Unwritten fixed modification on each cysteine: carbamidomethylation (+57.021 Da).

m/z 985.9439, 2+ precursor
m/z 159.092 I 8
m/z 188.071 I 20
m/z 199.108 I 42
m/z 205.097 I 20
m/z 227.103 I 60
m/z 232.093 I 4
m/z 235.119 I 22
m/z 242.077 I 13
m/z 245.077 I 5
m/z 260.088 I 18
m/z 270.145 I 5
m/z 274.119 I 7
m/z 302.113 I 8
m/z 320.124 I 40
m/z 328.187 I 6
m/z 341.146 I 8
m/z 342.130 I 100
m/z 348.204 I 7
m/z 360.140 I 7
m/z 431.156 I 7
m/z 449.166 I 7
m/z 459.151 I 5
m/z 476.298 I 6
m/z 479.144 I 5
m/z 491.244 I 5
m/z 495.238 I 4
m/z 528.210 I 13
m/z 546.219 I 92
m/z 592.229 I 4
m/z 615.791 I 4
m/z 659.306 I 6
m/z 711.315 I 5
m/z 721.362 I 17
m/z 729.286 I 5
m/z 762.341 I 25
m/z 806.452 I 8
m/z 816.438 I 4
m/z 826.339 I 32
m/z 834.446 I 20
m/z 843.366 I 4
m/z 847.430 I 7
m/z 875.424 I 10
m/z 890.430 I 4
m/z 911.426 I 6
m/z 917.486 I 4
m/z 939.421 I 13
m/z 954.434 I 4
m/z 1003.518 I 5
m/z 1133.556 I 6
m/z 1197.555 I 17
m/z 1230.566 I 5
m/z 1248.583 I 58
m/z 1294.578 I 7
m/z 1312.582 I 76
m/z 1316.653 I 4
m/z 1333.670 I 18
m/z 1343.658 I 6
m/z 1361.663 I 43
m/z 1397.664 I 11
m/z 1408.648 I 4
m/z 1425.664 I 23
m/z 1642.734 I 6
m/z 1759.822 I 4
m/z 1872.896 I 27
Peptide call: DGSVKPHLM(ox)SEDIPEDW (confident, 99%)
Modified residues: oxidation on M9; Elemental formula: C85H127N21O31S; Theoretical neutral mass: 1969.8728 Da; Error: +0.2 ppm; Matched intensity: 64%; Source protein: Protein disulfide-isomerase 2 (pdi-2, Q17770); Protein positions: 344-360; Observed mass: 1969.873 Da; Residues the ladder does not order: D1-S3, V4-H7, S10-E11
Peak identities:
  159.092 Imm-W
  205.097 y1
  232.093 a3
  242.077 b3-H2O
  260.088 b3
  302.113 y2-H2O
  320.124 y2
  341.146 b4-H2O
  342.130 internal PED
  348.204 internal PHL
  431.156 y3-H2O
  449.166 y3
  476.298 internal KPHL
  479.144 internal M(ox)SED
  491.244 b9++
  495.238 internal PHLM(ox)
  528.210 y4-H2O
  546.219 y4
  659.306 y5
  711.315 internal PHLM(ox)SE
  721.362 b7
  806.452 a8
  816.438 b8-H2O
  834.446 b8
  917.486 b9-CH4SO
  1133.556 b11-CH4SO
  1197.555 b11
  1248.583 b12-CH4SO
  1294.578 b12-H2O
  1312.582 b12
  1361.663 b13-CH4SO
  1397.664 a13
  1408.648 b13-NH3
  1425.664 b13

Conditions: The sample is from Caenorhabditis elegans. Sample details: strain: syp-4::ha(ie29); gfp::cosa-1(meIs8); genotype: HA-tagged SYP-4, GFP-tagged COSA-1; material: meiotic nuclei from germline; time: young adult (48 hours after L1); medium: peptone-enriched nematode growth medium with E. coli OP50; treatment: bait: anti-HA antibody (SYP-4::HA); extract: anti-HA immunoprecipitation, in-gel digestion. Peptides were produced with chymotrypsin as the protease.